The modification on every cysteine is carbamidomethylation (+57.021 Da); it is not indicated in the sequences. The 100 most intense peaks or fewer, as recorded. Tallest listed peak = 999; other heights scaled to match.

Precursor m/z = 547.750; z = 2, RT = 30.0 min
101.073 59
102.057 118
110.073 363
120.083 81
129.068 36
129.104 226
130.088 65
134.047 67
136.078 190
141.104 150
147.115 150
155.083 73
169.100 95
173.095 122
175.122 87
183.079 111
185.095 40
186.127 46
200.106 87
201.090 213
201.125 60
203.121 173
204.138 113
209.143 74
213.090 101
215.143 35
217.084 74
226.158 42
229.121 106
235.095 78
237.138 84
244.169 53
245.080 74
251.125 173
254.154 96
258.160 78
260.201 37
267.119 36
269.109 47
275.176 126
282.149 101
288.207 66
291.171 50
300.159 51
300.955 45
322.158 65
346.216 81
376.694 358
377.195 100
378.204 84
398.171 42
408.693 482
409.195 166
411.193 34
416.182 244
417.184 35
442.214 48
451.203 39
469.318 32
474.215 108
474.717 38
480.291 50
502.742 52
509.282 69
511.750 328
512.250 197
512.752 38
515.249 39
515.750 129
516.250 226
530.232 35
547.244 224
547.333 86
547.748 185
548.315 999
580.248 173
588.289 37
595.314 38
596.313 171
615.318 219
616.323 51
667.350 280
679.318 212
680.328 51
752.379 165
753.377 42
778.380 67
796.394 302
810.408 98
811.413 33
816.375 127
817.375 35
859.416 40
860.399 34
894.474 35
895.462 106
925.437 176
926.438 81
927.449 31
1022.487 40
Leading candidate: FMHVEEM[+15.9949]R
Confidence in the match: very strong
Modified residues: oxidation on M7; Chemical formula: C46H71N13O14S2; Calculated mass: 1093.4685 Da; Share of listed intensity explained: 36%; Bond coverage: 7 of 7; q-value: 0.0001; From protein: UDP-N-acetylglucosamine 1-carboxyvinyltransferase (murA, A0A1D2JY01); Location: 332-339; Measured neutral mass: 1093.485 Da
Identified fragments: 102.057 is E immonium; 110.073 is H immonium; 120.083 is F immonium; 175.122 is y1; 251.125 is a2; 258.160 is y2-CH4SO; 322.158 is y2; 376.694 is y6-CH4SO^2; 377.195 is y6-CH4SO^2 iso1; 398.171 is b3-H2O; 408.693 is y6^2; 409.195 is y6^2 iso1; 416.182 is b3; 417.184 is b3 iso1; 442.214 is y7-CH4SO^2; 451.203 is y3; 474.215 is y7^2; 474.717 is y7^2 iso1; 515.249 is b4; 515.750 is precursor-CH4SO^2; 516.250 is y4-CH4SO; 547.748 is precursor^2; 580.248 is y4; 615.318 is y5-CH4SO; 616.323 is y5-CH4SO iso1; 679.318 is y5; 752.379 is y6-CH4SO; 753.377 is y6-CH4SO iso1; 816.375 is y6; 817.375 is y6 iso1
Likely co-fragmented peptide: EAVEASYAAGK (2+), giving 147.115 is y1; 201.090 is b2; 204.138 is y2; 275.176 is y3; 300.159 is b3; 346.216 is y4; 509.282 is y5; 596.313 is y6; 667.350 is y7; 796.394 is y8; 895.462 is y9

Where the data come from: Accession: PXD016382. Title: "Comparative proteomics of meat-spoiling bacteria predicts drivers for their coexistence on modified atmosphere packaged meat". Experimental condition: material: bacterial cells; medium: meat simulation medium; time: exponential growth phase. The proteins underwent trypsin digestion. Precursors were fragmented using HCD; instrument: Q Exactive HF-X.